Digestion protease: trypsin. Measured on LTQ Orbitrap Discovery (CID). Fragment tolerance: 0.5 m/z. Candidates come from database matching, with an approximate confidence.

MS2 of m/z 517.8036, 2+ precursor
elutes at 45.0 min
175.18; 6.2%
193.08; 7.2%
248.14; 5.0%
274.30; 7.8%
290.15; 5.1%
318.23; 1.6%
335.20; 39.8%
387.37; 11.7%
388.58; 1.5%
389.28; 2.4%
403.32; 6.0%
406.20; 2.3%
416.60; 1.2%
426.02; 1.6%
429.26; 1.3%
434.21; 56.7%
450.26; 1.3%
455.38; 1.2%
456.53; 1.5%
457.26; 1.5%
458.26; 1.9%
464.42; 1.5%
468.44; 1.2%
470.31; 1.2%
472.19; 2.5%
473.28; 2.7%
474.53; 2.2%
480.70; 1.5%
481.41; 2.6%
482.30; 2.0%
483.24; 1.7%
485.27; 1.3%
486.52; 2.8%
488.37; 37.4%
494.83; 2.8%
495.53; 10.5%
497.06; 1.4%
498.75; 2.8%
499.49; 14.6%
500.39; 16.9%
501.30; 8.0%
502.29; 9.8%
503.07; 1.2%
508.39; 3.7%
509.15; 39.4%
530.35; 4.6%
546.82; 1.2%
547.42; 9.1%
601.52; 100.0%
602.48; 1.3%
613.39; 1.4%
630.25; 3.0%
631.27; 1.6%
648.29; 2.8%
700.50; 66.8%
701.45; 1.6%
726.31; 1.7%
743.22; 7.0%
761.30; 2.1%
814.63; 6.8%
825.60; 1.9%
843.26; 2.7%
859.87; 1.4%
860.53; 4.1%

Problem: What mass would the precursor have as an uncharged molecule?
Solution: 1033.593 Da. Working: subtract the proton mass 1.00728 from the m/z, then multiply by 2.

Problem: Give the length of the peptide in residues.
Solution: The peptide has 8 residues.

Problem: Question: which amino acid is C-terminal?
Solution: The residue is arginine (R).

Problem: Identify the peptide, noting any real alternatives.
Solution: [Carbamidomethyl]-YNVLTLVR
Conf.: 85%
Other possibilities: something else (15%)

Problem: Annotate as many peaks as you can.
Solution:
601.52 y5
700.50 y6
434.21 b3
335.20 b2
509.15 p-H2O^2
488.37 y4
387.37 y3
547.42 b4
274.30 y2
193.08 a1
814.63 y7
175.18 y1
530.35 b4-NH3
860.53 b7
648.29 b5
406.20 a3
701.45 y6 iso1
602.48 y5 iso1

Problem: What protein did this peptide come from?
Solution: Ryanodine receptor 2 (Ryr2, E9Q401), residues 4249 to 4256.

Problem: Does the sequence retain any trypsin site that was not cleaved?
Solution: The peptide contains none.